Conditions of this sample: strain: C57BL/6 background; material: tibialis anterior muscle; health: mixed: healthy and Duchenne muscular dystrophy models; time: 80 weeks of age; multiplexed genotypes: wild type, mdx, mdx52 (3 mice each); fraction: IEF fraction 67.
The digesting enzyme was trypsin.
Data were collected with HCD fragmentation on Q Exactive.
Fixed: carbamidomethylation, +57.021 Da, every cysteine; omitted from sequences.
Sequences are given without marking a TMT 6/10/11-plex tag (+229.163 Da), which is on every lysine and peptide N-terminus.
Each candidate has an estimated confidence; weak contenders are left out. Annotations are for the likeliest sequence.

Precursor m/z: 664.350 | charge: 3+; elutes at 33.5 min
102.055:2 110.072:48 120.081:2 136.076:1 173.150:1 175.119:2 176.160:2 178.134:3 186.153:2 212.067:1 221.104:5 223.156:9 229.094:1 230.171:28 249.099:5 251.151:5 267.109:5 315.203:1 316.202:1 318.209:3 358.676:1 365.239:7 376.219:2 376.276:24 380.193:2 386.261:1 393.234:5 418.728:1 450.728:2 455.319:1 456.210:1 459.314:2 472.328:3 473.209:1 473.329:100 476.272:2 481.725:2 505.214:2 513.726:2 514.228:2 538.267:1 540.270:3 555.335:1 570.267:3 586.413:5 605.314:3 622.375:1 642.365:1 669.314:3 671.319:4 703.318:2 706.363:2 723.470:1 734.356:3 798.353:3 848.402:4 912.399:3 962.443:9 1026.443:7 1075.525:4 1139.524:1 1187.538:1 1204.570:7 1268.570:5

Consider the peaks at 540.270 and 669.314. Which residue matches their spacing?
For a gap of 129.044, the match is glutamate (E), with residue mass 129.043.

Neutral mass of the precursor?
Take the m/z, subtract 1.00728, multiply what remains by 3, and you get 1990.028 Da.

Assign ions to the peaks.
| m/z | ion |
|---|---|
| 376.276 | y_1 +K |
| 473.329 | y_2 +P |
| 586.413 | y_3 +I |
| 723.470 | y_4 +H |
| 393.234 | b_1 +Y |
| 540.270 | b_2 +M(+15.99) |
| 669.314 | b_3 +E |
| 798.353 | b_4 +E |
| 912.399 | b_5 +N |
| 1026.443 | b_6 +N |
| 1139.524 | b_7 +L |
| 1268.570 | b_8 +E |
| 703.318 | b_9^2+ +H |
| 455.319 | y_2-18 |
| 476.272 | b_2-64 |
| 605.314 | b_3-64 |
| 734.356 | b_4-64 |
| 848.402 | b_5-64 |
| 962.443 | b_6-64 |
| 1075.525 | b_7-64 |
| 1204.570 | b_8-64 |
| 365.239 | a_1 |
| 223.156 | internal HI-28 |
| 229.094 | internal NN |
| 249.099 | internal EH-18 |
| 251.151 | internal HI |
| 267.109 | internal EH |
| 380.193 | internal LEH |
| 102.055 | immonium E |
| 110.072 | immonium H |
| 136.076 | immonium Y |
| 230.171 | tag ion |

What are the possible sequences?
1. YM(+15.99)EENNLEHIPK (firm)